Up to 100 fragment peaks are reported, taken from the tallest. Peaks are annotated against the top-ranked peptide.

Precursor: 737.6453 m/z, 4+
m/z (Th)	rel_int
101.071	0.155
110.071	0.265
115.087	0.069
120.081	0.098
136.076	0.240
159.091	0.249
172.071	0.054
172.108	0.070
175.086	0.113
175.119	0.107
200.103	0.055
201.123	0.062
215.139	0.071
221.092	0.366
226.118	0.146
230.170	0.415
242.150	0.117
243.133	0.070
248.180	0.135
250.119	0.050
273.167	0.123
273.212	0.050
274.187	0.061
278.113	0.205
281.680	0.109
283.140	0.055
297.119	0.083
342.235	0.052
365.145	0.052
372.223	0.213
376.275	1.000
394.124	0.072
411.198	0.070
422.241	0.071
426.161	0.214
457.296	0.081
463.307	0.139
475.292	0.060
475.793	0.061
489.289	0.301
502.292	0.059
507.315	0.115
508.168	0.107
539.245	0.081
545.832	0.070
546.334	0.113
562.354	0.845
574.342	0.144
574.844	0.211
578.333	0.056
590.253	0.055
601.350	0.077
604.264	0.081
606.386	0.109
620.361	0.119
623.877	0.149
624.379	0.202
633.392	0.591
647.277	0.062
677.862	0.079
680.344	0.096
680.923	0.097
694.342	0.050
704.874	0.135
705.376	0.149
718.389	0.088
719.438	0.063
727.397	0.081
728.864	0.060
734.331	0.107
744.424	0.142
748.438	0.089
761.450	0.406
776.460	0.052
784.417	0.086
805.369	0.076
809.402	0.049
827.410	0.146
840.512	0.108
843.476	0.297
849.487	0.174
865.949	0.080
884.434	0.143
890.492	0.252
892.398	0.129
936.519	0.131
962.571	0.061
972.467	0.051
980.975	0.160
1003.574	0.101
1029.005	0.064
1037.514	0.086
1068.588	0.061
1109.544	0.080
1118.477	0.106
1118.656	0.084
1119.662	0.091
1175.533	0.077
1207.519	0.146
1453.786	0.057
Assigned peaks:
376.275: y1
562.354: y2
281.680: y2(2+)
633.392: y3
761.450: y4
243.133: b2
843.476: b5
422.241: b5(2+)
1068.588: b7
677.862: b10(2+)
1453.786: b11
727.397: b11(2+)
784.417: b12(2+)
865.949: b13(2+)
980.975: b15(2+)
1037.514: b16(2+)
273.167: y2-17(2+)
744.424: y4-17
718.389: b11-18(2+)
972.467: b15-17(2+)
1029.005: b16-17(2+)
215.139: a2
283.140: PQG internal
394.124: YDD internal
411.198: PQGQ internal
508.168: NYDD internal
601.350: NEK[+229.1629] internal
101.071: Q immonium
136.076: Y immonium
159.091: W immonium
230.170: tag ion
Match: LENEK[+229.1629]PQGQTVNYDDLIQAWK[+229.1629] [confident, 99%]
Mods: a TMT 6/10/11-plex tag on K5 and a TMT 6/10/11-plex tag on K21 | Chemical formula: C126[13C]8H209N31[15N]2O41 | Error: +1.0 ppm | Intensity explained: 44% | Bond coverage: 13 of 20 | Measured neutral mass: 2946.552 Da | Residues whose order the peaks leave open: L1-E2, N3-K5, P6-Q7, G8-T10

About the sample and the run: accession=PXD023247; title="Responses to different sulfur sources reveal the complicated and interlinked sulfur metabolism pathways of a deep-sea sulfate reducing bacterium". Origin (species): Oceanidesulfovibrio marinus. The sample: run type: fraction series; strain: CS1; material: cells. The enzyme used for digestion was trypsin. Precursors were fragmented using HCD; instrument: Q Exactive Plus.